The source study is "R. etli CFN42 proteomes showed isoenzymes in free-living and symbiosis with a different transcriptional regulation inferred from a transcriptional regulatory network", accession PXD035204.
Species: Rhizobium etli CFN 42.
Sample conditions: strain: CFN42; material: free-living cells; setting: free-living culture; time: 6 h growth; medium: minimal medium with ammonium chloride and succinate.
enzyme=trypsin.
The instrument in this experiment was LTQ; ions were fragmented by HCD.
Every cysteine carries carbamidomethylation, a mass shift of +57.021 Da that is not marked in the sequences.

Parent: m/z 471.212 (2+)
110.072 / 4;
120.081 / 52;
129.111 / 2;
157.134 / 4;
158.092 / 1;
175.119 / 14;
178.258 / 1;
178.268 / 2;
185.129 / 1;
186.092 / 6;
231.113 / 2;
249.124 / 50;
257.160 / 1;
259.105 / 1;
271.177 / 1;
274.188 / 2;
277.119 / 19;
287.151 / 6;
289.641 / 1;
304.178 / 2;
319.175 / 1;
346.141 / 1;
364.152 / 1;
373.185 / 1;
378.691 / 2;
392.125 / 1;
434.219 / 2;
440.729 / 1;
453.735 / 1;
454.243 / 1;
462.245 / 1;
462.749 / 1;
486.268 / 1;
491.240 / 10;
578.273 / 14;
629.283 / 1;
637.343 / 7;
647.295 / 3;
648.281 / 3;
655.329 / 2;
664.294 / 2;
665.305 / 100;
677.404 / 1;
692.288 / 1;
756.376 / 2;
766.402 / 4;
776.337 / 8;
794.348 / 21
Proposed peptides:
1. FESSGCVR - firm, 99%
PTMs: only the fixed ones
Calculated monoisotopic mass: 940.4073 Da
Matched intensity: 83%
Bonds covered: 7 of 7
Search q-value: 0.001
Taxon: Rhizobium etli
Annotation: 175.119 y1, 274.188 y2, 434.219 y3, 491.240 y4, 578.273 y5, 289.641 y5(2+), 665.305 y6, 794.348 y7, 277.119 b2, 364.152 b3, 158.092 y1-17, 257.160 y2-17, 647.295 y6-18, 648.281 y6-17, 776.337 y7-18, 346.141 b3-18, 249.124 a2, 392.125 SSGC internal, 120.081 immonium F